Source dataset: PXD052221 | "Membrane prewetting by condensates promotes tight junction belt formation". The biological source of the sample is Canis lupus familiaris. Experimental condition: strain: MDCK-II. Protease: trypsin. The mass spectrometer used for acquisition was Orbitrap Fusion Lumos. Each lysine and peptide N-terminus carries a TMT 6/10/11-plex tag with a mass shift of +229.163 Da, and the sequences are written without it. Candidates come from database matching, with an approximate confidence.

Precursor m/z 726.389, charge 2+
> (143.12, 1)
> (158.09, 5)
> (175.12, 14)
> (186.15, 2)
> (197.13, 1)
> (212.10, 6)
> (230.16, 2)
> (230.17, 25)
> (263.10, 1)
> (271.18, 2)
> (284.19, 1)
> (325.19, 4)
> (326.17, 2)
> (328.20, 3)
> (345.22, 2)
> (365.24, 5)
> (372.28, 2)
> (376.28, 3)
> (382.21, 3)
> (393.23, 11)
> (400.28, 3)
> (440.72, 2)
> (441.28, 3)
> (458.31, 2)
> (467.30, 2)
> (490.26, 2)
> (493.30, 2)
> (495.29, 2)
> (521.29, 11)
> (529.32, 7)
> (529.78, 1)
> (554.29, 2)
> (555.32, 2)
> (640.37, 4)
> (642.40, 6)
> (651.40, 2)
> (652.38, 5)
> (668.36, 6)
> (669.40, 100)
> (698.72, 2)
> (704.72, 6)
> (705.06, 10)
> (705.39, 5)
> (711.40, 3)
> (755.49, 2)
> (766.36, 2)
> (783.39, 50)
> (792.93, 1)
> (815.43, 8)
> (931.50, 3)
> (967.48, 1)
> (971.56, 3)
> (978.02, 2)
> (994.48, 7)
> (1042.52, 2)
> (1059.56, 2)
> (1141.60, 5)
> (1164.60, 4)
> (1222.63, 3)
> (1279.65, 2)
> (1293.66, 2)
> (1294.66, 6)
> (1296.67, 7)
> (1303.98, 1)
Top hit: YQFDPNLGIR - 0.90
Mods: only the fixed ones
Explained intensity: 73%
Taxon: Canis lupus
Fragment matches: 158.09 -> y1-NH3; 175.12 -> y1; 212.10 -> int(PN); 230.17 -> whole tag; 263.10 -> int(FD); 271.18 -> y2-NH3; 284.19 -> int(LGI); 325.19 -> int(PNL); 328.20 -> y3-NH3; 345.22 -> y3; 365.24 -> a1; 382.21 -> int(PNLG); 393.23 -> b1; 441.28 -> y4-NH3; 458.31 -> y4; 493.30 -> a2; 495.29 -> int(PNLGI); 521.29 -> b2; 555.32 -> y5-NH3; 640.37 -> a3; 652.38 -> y6-NH3; 668.36 -> b3; 669.40 -> y6; 766.36 -> b4-NH3; 783.39 -> b4; 931.50 -> y8; 994.48 -> b6; 1042.52 -> y9-NH3; 1059.56 -> y9; 1164.60 -> b8